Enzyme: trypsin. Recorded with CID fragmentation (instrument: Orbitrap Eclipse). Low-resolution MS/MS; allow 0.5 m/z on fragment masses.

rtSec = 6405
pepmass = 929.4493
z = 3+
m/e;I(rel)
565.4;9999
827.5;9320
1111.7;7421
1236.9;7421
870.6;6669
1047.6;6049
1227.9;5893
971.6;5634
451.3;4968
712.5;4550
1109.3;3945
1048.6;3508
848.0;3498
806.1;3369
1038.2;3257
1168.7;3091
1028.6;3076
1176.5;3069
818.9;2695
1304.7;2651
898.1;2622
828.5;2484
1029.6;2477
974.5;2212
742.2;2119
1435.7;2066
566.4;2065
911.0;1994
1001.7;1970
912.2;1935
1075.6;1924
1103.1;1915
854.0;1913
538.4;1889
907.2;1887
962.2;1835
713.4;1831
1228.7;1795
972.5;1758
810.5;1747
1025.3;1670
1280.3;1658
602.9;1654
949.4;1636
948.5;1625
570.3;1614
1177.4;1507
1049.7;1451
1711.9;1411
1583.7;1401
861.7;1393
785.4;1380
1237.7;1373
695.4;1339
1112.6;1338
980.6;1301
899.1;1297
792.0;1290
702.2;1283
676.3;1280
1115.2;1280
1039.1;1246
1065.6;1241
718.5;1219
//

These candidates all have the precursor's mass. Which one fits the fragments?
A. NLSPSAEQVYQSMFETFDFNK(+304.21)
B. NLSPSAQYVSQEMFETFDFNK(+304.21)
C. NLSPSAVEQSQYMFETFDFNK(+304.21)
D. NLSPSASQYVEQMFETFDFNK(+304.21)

The answer is NLSPSASQYVEQMFETFDFNK(+304.21), option D.

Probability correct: 0.99
Fragment annotation:
y1 451.3
y6 2+ 538.4
y2 565.4
y2 M+1 566.4
b6 570.3
y7 2+ 602.9
y8 2+ 676.3
y3-NH3 695.4
y3 712.5
y3 M+1 713.4
b13 2+ 718.5
b8 785.4
b14 2+ 792.0
y10 2+ 806.1
y4-NH3 810.5
y4 827.5
y4 M+1 828.5
y11 2+ 870.6
b16-H2O 2+ 898.1
b16 2+ 907.2
y12-H2O 2+ 911.0
b9 948.5
b17-H2O 2+ 971.6
y5 974.5
b17 2+ 980.6
y13 2+ 1001.7
b18 2+ 1038.2
b10 1047.6
b10 M+1 1048.6
y14 2+ 1065.6
y6 1075.6
y15 2+ 1109.3
b19 2+ 1111.7
b20 2+ 1168.7
b11 1176.5
b11 M+1 1177.4
y18 2+ 1236.9
y19 2+ 1280.3
b12 1304.7
b13 1435.7
b15 1711.9